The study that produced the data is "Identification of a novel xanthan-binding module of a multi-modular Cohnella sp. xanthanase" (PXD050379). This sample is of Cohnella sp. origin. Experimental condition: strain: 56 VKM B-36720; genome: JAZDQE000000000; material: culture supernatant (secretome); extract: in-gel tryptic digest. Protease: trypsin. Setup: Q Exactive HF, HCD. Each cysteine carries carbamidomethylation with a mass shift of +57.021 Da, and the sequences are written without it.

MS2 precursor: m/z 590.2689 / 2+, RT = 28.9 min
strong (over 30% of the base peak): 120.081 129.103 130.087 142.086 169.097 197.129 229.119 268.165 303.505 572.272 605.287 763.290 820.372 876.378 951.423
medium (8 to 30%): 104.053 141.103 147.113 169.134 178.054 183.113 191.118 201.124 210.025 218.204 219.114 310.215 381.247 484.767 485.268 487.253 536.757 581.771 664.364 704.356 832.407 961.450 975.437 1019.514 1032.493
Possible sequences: {"LDMNTAQGSDK": "90%"}
Formula: C46H78N14O20S | Theoretical neutral mass: 1178.5238 Da | Explained intensity: 24% | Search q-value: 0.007 | Protein: ABC transporter substrate-binding protein (KB449_18000, A0ABT6TJ64) | Protein positions: 94-104 | Precursor neutral mass: 1178.523 Da
Fragment annotation: y1 147.11 | y6 605.29 | y8 820.37 | y9 951.42 | b2 229.12 | y1-H2O 129.10 | y1-NH3 130.09 | a2 201.12 | imm(M) 104.05